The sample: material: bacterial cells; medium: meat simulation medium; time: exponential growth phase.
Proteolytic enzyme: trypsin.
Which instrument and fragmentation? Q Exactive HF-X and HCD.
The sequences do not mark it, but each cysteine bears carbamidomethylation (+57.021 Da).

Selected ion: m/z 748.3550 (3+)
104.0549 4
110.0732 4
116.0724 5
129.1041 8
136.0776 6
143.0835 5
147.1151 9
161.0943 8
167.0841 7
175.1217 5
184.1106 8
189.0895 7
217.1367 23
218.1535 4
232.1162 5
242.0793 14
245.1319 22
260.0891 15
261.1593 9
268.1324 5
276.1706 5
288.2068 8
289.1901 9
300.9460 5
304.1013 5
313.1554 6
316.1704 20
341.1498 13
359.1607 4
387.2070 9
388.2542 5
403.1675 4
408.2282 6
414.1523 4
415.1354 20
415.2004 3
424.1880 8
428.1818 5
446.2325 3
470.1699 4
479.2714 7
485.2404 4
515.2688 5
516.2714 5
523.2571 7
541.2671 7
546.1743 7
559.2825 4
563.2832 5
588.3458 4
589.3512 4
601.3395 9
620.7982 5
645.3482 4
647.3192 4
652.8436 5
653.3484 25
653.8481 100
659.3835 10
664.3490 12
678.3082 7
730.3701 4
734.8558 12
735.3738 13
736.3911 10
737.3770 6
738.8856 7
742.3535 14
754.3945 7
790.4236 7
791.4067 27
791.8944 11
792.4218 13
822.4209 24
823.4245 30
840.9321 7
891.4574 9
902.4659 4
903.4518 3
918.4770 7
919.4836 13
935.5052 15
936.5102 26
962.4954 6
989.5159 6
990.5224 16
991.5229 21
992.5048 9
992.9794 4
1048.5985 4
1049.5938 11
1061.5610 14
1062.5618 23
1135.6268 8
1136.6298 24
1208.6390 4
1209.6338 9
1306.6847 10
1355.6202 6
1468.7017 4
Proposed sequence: QMGDMVIIDDYAHH[+15.9949]PSEIR 0.40 or other 0.60
Annotation: b4-NH3 = 415.14 | p-H2O+++ = 742.35 | y12++ = 734.86 | y6-H2O = 736.39 | y7 = 891.46 | y5 = 601.34 | y2 = 288.21 | b5-NH3 = 546.17 | y11++ = 678.31 | y6 = 754.39 | y14++ = 840.93 | Y immonium = 136.08 | y8 = 962.50 | y11 = 1355.62 | y1 = 175.12 | a2 = 232.12 | y10++ = 620.80 | y9++ = 563.28 | M immonium = 104.05 | b4-H2O = 414.15 | H immonium = 110.07 | y12 = 1468.70 | y7++ = 446.23